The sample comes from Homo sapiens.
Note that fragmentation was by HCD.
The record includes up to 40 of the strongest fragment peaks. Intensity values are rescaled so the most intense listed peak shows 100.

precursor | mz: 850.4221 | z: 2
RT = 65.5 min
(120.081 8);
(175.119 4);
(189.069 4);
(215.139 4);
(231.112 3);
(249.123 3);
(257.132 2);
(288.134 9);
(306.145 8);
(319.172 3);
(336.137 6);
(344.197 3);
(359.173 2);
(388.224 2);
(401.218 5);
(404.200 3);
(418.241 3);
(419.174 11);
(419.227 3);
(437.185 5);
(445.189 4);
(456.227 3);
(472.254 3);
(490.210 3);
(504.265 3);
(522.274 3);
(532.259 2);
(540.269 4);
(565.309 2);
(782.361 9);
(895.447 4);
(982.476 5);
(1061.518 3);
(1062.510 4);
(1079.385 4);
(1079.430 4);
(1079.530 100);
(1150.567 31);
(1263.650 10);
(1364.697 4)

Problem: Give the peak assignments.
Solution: 175.119: y1 +R, 319.172: y3 +GS, 418.241: y4 +V, 565.309: y5 +F, 782.361: y7 +GC(+57.02), 895.447: y8 +L, 982.476: y9 +S, 1079.530: y10 +P, 540.269: y10²⁺, 1150.567: y11 +A, 1263.650: y12 +L, 1364.697: y13 +T, 189.069: b2 +MG, 336.137: b3 +F, 437.185: b4 +T, 401.218: y4-NH3, 1061.518: y10-H2O, 1062.510: y10-NH3, 419.174: b4-H2O, 532.259: b5-H2O, 215.139: internal TL, 231.112: internal FT-H2O, 249.123: internal FT, 288.134: internal GFT-H2O, 306.145: internal GFT, 419.227: internal GFTL, 120.081: imm. F

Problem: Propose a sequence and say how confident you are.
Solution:
1) MGFTLAPSLGC(+57.02)FVGSR, 99%

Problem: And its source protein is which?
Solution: Translocator protein (TSPO, P30536), residues 9 to 24.

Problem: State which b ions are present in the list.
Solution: b2, b3 and b4.

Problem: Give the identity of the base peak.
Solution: That's y10 at m/z 1079.530, in other words the last 10 residues (PSLGCFVGSR), charge 1+.

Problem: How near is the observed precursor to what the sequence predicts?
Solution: Expected m/z 850.4184; deviation +4.4 ppm.